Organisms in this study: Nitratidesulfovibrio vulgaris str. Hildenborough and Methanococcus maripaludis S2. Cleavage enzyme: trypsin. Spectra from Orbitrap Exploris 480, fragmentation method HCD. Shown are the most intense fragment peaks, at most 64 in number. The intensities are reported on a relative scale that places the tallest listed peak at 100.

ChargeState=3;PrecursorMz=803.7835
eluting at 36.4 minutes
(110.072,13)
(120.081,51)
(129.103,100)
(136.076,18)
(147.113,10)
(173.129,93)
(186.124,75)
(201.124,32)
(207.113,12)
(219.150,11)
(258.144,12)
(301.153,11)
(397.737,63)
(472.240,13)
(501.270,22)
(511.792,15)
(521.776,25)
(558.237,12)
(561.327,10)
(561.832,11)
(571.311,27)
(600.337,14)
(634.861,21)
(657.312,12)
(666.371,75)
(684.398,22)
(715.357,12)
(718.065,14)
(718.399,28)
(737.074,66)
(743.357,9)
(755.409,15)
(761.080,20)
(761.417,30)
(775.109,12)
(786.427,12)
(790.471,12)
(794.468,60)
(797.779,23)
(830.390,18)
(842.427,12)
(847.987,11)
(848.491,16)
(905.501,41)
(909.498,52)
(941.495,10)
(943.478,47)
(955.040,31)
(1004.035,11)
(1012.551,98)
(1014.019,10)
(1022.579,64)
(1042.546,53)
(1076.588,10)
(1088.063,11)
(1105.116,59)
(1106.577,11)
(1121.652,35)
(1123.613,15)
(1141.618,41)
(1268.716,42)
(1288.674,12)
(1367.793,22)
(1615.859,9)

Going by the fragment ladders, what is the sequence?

Precursor m/z 803.7835, charge 3+, neutral mass 2408.329 Da.

Take water plus a proton (19.018) as the start and read the y series from the C-terminus:
y1 147.113: +128.095 = K
y? 666.371: +519.258 = unidentified residues
y? 794.468: +128.097 = K
y? 909.498: +115.030 = D
y? 1022.579: +113.081 = L/I
y? 1121.652: +99.073 = V
y? 1268.716: +147.064 = F
y? 1367.793: +99.077 = V
Remaining mass between the last y ion and MH+: 1041.54 = unidentified residues

b ions in order from the N-terminus, measured from a proton (1.007):
b2 201.124: +200.117 = a gap, perhaps L/I + S, or T + V
b3 258.144: +57.020 = G
b5 501.270: +243.126 = a gap, perhaps D + K, or R + S
b6 600.337: +99.067 = V
b7 715.357: +115.020 = D
b8 830.390: +115.033 = D
b9 943.478: +113.088 = L/I
b10 1042.546: +99.068 = V
b11 1141.618: +99.072 = V
b12 1288.674: +147.056 = F
b? 1615.859: +327.185 = unidentified residues

What the steps support is [200.117]G[243.126]VDDLVVFVLDK[519.258]K; they leave the rest open. Each L may be isoleucine.

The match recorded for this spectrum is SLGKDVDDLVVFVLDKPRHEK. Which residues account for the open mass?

SL weighs 200.116, for the gap of 200.117.
KD weighs 243.122, for the gap of 243.126.
PRHE weighs 519.255, for the gap of 519.258.
Calculated mass 2408.306 Da; observed 2408.329 Da.

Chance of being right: 0.99
Identified fragments:
mz,ion
147.113,y1
207.113,y3 2+
666.371,y5
794.468,y6
397.737,y6 2+
909.498,y7
1022.579,y8
511.792,y8 2+
1121.652,y9
561.327,y9 2+
1268.716,y10
634.861,y10 2+
1367.793,y11
684.398,y11 2+
790.471,y13 2+
847.987,y14 2+
905.501,y15 2+
955.040,y16 2+
1012.551,y17 2+
1076.588,y18 2+
718.065,y18 3+
1105.116,y19 2+
737.074,y19 3+
201.124,b2
258.144,b3
501.270,b5
600.337,b6
715.357,b7
830.390,b8
943.478,b9
472.240,b9 2+
1042.546,b10
521.776,b10 2+
1141.618,b11
571.311,b11 2+
1288.674,b12
1615.859,b15
129.103,y1-H2O
1004.035,y17-NH3 2+
1123.613,b11-H2O
173.129,a2
797.779,prec-H2O 3+
186.124,GK internal
301.153,GKD internal
110.072,H immonium
120.081,F immonium
561.832,y9 2+ isotope
718.399,y18 3+ isotope
848.491,y14 2+ isotope